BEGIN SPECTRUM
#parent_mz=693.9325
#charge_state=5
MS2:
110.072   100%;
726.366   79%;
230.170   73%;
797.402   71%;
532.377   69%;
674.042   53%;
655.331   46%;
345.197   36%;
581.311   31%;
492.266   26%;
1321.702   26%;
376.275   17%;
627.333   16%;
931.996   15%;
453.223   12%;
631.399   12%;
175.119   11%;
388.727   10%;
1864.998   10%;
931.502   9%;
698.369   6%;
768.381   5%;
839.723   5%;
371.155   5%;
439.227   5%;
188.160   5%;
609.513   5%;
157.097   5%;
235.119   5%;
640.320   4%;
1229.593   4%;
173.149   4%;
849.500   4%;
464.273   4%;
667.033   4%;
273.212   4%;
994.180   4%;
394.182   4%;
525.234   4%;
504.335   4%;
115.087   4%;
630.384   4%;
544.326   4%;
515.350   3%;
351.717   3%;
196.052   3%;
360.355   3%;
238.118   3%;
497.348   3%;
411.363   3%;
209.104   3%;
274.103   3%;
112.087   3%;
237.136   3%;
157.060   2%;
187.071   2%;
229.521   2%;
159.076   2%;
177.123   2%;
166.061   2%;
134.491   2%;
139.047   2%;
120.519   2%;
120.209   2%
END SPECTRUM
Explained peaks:
m/z 110.072: imm. H
m/z 112.087: imm. R-17
m/z 159.076: int. SA
m/z 175.119: y1
m/z 187.071: int. AD
m/z 209.104: int. AH
m/z 230.170: whole tag
m/z 235.119: int. HP
m/z 274.103: int. SAD
m/z 345.197: b1
m/z 371.155: int. PSAD
m/z 388.727: y4^2+
m/z 464.273: a2
m/z 492.266: b2
m/z 515.350: y2-17
m/z 532.377: y2
m/z 627.333: a3
m/z 655.331: b3
m/z 698.369: a4
m/z 726.366: b4
m/z 797.402: b5
Match: [TMT6plex]-DFYAAHPSADAANGSNEDRGEVADEDK[TMT6plex]R - 90%
Theoretical neutral mass: 3464.6235 Da | Precursor error: +0.8 ppm | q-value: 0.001 | From protein: Polycomb complex protein BMI-1 (BMI1, P35226) | Position in protein: 96-123 | Species: Homo sapiens | Precursor neutral mass: 3464.626 Da | Order taken from the database: H6-D24, E25-D26

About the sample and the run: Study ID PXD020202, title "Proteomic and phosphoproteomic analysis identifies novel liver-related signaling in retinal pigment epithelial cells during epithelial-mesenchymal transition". Organism(s): Homo sapiens. The study examines early signaling and protein abundance changes during epithelial-mesenchymal transition of human induced pluripotent stem cell-derived retinal pigment epithelium monolayers. EMT was induced by enzymatic dissociation or by co-treatment with TGF-beta and TNF-alpha, and the proteome and phosphoproteome were measured at 1 hour and 12 hours. Ten samples were multiplexed with TMT 10-plex. Proteins were proteolysed with trypsin. Acquisition instrument: Q Exactive. These are deconvoluted peaks, so an ion of higher charge, the precursor included, can appear at its 1+ m/z.